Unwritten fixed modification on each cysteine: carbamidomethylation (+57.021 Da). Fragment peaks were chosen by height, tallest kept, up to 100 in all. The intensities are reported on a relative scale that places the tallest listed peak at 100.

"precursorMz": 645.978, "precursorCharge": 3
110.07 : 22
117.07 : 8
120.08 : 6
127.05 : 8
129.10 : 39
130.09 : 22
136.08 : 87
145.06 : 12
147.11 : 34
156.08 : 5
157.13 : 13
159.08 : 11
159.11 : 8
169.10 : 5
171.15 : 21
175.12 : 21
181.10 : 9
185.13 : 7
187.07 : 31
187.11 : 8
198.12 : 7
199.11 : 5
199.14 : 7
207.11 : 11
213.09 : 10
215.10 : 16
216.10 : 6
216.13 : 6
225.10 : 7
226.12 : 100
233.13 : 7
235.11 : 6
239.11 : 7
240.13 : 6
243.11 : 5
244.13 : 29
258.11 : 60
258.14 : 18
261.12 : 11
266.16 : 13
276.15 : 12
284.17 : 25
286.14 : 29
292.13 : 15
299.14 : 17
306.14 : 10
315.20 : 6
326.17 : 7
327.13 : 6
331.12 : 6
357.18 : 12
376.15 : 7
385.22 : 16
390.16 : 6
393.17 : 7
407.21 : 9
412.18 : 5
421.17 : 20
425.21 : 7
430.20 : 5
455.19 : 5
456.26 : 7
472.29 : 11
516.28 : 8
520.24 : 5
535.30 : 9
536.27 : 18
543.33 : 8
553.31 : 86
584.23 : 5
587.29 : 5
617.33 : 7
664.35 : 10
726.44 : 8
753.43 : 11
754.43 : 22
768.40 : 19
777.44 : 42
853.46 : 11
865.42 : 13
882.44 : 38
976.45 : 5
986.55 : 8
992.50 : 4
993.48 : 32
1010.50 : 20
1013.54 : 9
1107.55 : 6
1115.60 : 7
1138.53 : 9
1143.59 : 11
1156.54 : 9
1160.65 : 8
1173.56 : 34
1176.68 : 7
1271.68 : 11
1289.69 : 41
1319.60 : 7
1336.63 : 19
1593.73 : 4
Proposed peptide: GSVVDAAYYQNSQPATHK (confident)
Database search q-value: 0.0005
Observed mass: 1934.912 Da
Order not fixed by the main ion series: G1-S2, D5-A7, S12-Q13
Peak identities:
y1 147.11
y2 284.17
y3 385.22
y4 456.26
y5 553.31
y7 768.40
y8 882.44
y9 1010.50
y10 1173.56
y10^2+ 587.29
y11 1336.63
y14 1593.73
b2 145.06
b3 244.13
y1-H2O 129.10
y1-NH3 130.09
y2-H2O 266.16
y5-H2O 535.30
y6-NH3 664.35
y8-NH3 865.42
y9-H2O 992.50
y9-NH3 993.48
y10-NH3 1156.54
y11-NH3 1319.60
b2-H2O 127.05
b3-H2O 226.12
a2 117.07
a3 216.13
internal-DA-CO 159.08
internal-SV-CO 159.11
internal-PA 169.10
internal-VV-CO 171.15
internal-DA 187.07
internal-SV 187.11
internal-VV 199.14
internal-AY-CO 207.11
internal-VD 215.10
internal-SQ 216.10
internal-AY 235.11
internal-TH 239.11
internal-QN 243.11
internal-DAA 258.11
internal-VDA 286.14
internal-YQ 292.13
internal-YY-CO 299.14
internal-AAY 306.14
internal-YY 327.13
internal-VDAA 357.18
internal-PATH 407.21
internal-DAAY 421.17
internal-YYQ 455.19
Imm-H 110.07
Imm-Y 136.08

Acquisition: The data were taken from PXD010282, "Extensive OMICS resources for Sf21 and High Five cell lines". Species in the dataset: Spodoptera frugiperda and Trichoplusia ni. Protein cleavage by trypsin. Fragment m/z values are singly charged equivalents where a charge could be assigned, and as recorded otherwise.